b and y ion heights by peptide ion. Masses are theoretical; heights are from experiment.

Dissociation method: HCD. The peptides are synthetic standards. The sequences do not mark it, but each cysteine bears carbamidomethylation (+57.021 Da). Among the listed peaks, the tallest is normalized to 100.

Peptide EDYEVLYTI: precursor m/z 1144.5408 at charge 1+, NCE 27
233.150  14 <y2+>
245.077  8 <b2+>
396.213  7 <y3+>
408.140  47 <b3+>
537.183  79 <b4+>
636.251  100 <b5+>
749.335  66 <b6+>
912.399  17 <b7+>

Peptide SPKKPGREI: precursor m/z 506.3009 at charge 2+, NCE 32
185.092  18 <b2+>
313.187  18 <b3+>
414.259  13 <y7++>
462.785  20 <y8++>
571.320  100 <y5+>
699.415  41 <y6+>
827.510  20 <y7+>

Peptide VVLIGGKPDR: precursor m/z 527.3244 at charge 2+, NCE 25
175.119  11 <y1+>
199.144  43 <b2+>
290.146  1 <y2+>
312.228  50 <b3+>
315.172  5 <y6++>
371.714  27 <y7++>
387.199  9 <y3+>
425.312  9 <b4+>
428.256  100 <y8++>
477.790  20 <y9++>
482.334  3 <b5+>
515.294  3 <y4+>
539.355  1 <b6+>
572.315  14 <y5+>
629.337  82 <y6+>
667.450  1 <b7+>
742.421  36 <y7+>
855.505  35 <y8+>
879.530  6 <b9+>
954.573  1 <y9+>

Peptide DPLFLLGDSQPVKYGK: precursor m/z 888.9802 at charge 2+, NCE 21
147.113  4 <y1+>
204.134  16 <y2+>
213.087  3 <b2+>
326.171  16 <b3+>
367.198  25 <y3+>
473.239  19 <b4+>
495.293  11 <y4+>
586.324  32 <b5+>
652.864  5 <y12++>
691.414  21 <y6+>
699.408  34 <b6+>
726.398  11 <y13++>
756.429  6 <b7+>
782.940  8 <y14++>
815.927  3 <b15++>
831.467  100 <y15++>
871.456  20 <b8+>
906.504  26 <y8+>
958.488  3 <b9+>
1021.531  10 <y9+>
1078.553  43 <y10+>
1086.547  10 <b10+>
1191.637  21 <y11+>
1282.668  6 <b12+>
1304.721  17 <y12+>
1410.763  6 <b13+>
1451.789  5 <y13+>
1573.826  8 <b14+>

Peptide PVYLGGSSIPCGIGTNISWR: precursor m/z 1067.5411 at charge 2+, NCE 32
175.119  8 <y1+>
197.128  41 <b2+>
360.192  46 <b3+>
361.198  10 <y2+>
448.230  6 <y3+>
473.276  9 <b4+>
530.297  3 <b5+>
561.314  1 <y4+>
587.319  4 <b6+>
630.811  2 <y11++>
674.351  5 <b7+>
675.357  4 <y5+>
761.383  5 <b8+>
776.405  3 <y6+>
833.426  13 <y7+>
874.467  2 <b9+>
946.510  2 <y8+>
1003.532  7 <y9+>
1163.563  2 <y10+>
1260.615  100 <y11+>
1373.699  7 <y12+>
1460.731  8 <y13+>
1547.763  5 <y14+>
1604.785  8 <y15+>
1661.806  19 <y16+>
1774.891  5 <y17+>

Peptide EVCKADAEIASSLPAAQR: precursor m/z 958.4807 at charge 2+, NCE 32
175.119  16 <y1+>
229.118  8 <b2+>
389.149  15 <b3+>
542.305  95 <y5+>
588.281  11 <b5+>
742.421  15 <y7+>
829.453  56 <y8+>
900.490  100 <y9+>
1013.574  66 <y10+>
1142.616  43 <y11+>
1213.654  60 <y12+>
1328.680  59 <y13+>
1399.718  76 <y14+>
1527.812  13 <y15+>

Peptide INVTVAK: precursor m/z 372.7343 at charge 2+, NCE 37
147.113  49 <y1+>
209.637  1 <y4++>
218.150  100 <y2+>
228.134  26 <b2+>
317.218  36 <y3+>
327.203  2 <b3+>
418.266  39 <y4+>
428.250  2 <b4+>
517.334  13 <y5+>
527.319  4 <b5+>
631.377  14 <y6+>

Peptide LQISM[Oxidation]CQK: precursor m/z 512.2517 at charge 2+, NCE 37
147.113  25 <y1+>
242.150  100 <b2+>
275.171  14 <y2+>
335.138  3 <y5++>
355.234  2 <b3+>
391.680  2 <y6++>
435.202  52 <y3+>
582.237  20 <y4+>
669.269  75 <y5+>
782.354  66 <y6+>
910.412  4 <y7+>

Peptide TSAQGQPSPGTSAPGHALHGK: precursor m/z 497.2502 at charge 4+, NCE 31
147.113  6 <y1+>
189.087  12 <b2+>
204.134  7 <y2+>
260.124  3 <b3+>
331.690  2 <y6++>
341.193  8 <y3+>
388.183  9 <b4+>
408.727  12 <y8++>
410.551  33 <y13+++>
444.246  5 <y9++>
445.204  6 <b5+>
454.277  2 <y4+>
471.913  8 <y15+++>
487.762  4 <y10++>
525.314  5 <y5+>
538.286  4 <y11++>
566.797  16 <y12++>
573.263  25 <b6+>
615.323  100 <y13++>
658.839  6 <y14++>
707.365  10 <y15++>
719.395  2 <y7+>
757.348  3 <b8+>
816.448  29 <y8+>
887.485  4 <y9+>
974.517  3 <y10+>
1132.586  2 <y12+>

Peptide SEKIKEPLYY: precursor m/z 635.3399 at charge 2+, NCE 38
182.081  100 <y1+>
217.082  50 <b2+>
345.145  90 <y2+>
345.177  16 <b3+>
406.729  32 <b7++>
458.261  79 <b4+>
463.271  10 <b8++>
555.281  40 <y4+>
586.356  12 <b5+>
715.398  51 <b6+>
812.419  22 <y6+>
925.535  47 <b8+>
1053.598  8 <y8+>
1088.599  13 <b9+>

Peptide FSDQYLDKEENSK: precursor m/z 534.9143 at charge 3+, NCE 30
147.113  11 <y1+>
234.145  6 <y2+>
348.188  4 <y3+>
350.135  2 <b3+>
367.688  2 <y6++>
425.201  3 <y7++>
477.230  15 <y4+>
481.743  2 <y8++>
563.275  10 <y9++>
606.273  7 <y5+>
627.304  15 <y10++>
641.257  2 <b5+>
684.818  50 <y11++>
728.334  100 <y12++>
734.368  8 <y6+>
849.395  13 <y7+>
962.479  8 <y8+>
1125.542  7 <y9+>

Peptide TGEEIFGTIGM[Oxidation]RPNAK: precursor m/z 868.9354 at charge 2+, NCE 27
147.113  4 <y1+>
159.076  11 <b2+>
218.150  5 <y2+>
288.119  30 <b3+>
332.193  1 <y3+>
417.162  100 <b4+>
429.246  22 <y4+>
451.747  1 <y8++>
530.246  45 <b5+>
530.782  4 <y10++>
585.347  11 <y5+>
604.316  22 <y11++>
654.816  1 <b12++>
660.858  22 <y12++>
677.314  15 <b6+>
703.343  1 <b13++>
732.382  6 <y6+>
734.336  4 <b7+>
760.364  1 <b14++>
789.404  53 <y7+>
789.901  9 <y14++>
795.883  4 <b15++>
818.412  5 <y15++>
835.383  8 <b8+>
902.488  20 <y8+>
948.467  3 <b9+>
1003.535  12 <y9+>
1005.489  1 <b10+>
1060.557  53 <y10+>
1152.524  1 <b11+>
1207.625  52 <y11+>
1308.625  5 <b12+>
1320.709  7 <y12+>
1449.752  2 <y13+>
1519.721  1 <b14+>
1578.794  1 <y14+>
1590.758  1 <b15+>